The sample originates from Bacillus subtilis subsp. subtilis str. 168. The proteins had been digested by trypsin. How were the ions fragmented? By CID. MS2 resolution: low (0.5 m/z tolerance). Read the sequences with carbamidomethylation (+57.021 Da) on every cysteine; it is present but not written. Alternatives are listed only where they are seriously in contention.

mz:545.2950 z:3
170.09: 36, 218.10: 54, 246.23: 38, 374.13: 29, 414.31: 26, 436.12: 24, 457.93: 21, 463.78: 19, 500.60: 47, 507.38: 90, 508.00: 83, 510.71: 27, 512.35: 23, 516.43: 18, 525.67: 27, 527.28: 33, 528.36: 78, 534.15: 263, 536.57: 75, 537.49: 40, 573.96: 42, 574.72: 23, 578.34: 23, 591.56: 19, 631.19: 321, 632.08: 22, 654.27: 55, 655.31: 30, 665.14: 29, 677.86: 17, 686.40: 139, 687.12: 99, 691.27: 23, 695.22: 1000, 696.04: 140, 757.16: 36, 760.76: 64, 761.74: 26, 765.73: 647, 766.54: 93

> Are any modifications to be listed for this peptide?
The answer is no.

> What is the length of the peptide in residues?
Peptide length = 15 residues.

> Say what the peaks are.
695.22 -> y13(2+) or b13(2+), 631.19 -> y12(2+) or b11(2+), 507.38 -> y14(3+), 218.10 -> a2, 500.60 -> y10(2+), 573.96 -> y11(2+)

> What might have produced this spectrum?
* NMQNFELLKAAGAVK | 99%

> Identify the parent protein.
Protein AroA(G) (aroA, P39912), residues 211 to 225.

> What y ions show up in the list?
y10, y11 and y14.

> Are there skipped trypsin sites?
1, namely after K9.